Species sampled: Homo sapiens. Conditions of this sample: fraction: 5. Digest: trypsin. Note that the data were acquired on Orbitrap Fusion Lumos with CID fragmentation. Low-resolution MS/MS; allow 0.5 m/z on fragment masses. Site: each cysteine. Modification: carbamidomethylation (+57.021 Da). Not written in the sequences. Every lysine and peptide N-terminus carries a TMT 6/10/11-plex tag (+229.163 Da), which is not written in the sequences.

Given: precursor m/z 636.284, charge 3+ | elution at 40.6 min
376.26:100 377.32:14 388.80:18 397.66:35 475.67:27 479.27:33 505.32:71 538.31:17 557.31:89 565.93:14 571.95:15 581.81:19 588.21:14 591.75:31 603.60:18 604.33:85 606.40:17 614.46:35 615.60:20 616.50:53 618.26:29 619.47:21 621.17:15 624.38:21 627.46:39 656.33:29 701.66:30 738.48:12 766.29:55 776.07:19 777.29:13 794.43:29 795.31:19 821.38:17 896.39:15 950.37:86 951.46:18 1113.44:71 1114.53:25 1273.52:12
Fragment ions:
y1 +K	376.26
y2 +E	505.32
y4 +CE	794.43
y4++	397.66
y5++ +Y	479.27
b5	821.38
b6 +E	950.37
b6++	475.67
b7 +Y	1113.44
b7++	557.31
b8 +C	1273.52
b9++ +E	701.66
b10++ +E	766.29
y1 isotope	377.32
y4 isotope	795.31
b6 isotope	951.46
b7 isotope	1114.53
Assignment: MNGCEEYCEEK 99%
Formula: C72[13C]8H125N17[15N]2O28S3; Calculated monoisotopic mass: 1905.8313 Da; Share of listed intensity explained: 56%; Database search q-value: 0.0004; Species: Homo sapiens; Neutral mass: 1905.830 Da